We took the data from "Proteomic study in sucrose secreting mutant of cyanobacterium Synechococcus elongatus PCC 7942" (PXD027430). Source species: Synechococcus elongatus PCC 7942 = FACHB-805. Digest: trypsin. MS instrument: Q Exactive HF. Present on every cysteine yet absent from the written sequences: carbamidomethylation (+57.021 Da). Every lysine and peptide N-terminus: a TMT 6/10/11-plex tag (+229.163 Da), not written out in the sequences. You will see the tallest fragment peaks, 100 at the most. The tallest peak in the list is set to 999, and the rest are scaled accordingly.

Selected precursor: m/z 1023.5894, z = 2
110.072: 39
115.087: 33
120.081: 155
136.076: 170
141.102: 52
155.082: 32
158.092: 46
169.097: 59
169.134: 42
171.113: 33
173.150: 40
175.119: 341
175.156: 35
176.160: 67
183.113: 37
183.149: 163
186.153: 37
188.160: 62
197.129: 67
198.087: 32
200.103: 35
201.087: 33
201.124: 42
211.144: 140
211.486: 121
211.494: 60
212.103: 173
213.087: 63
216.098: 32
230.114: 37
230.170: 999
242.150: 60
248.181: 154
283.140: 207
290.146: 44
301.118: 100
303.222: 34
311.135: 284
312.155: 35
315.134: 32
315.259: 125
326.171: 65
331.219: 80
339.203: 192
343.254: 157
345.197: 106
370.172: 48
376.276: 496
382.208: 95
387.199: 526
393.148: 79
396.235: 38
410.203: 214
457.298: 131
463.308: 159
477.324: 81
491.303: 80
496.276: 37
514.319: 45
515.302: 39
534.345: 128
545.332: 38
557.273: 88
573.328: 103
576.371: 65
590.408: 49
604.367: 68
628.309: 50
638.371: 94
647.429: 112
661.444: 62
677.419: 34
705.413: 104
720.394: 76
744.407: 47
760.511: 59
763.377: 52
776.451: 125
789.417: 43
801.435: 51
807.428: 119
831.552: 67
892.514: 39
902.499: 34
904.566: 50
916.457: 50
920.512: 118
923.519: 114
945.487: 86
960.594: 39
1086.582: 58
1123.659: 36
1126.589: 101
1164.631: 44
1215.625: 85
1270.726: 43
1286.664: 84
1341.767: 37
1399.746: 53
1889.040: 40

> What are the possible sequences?
INFTAFYEALLASK - 99%

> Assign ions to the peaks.
ion	m/z
whole tag	230.170
y1	376.276
imm Y	136.076
y2	463.308
b1	343.254
imm F	120.081
b2	457.298
y3	534.345
a1	315.259
b5	776.451
b6	923.519
y4	647.429
b4	705.413
b8	1215.625
b9	1286.664
b3	604.367
y6	831.552
a3	576.371
y5	760.511
b7	1086.582
b10	1399.746
y9	1270.726
y7	960.594
y10	1341.767
y8	1123.659
a4	677.419

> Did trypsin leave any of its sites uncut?
There are none.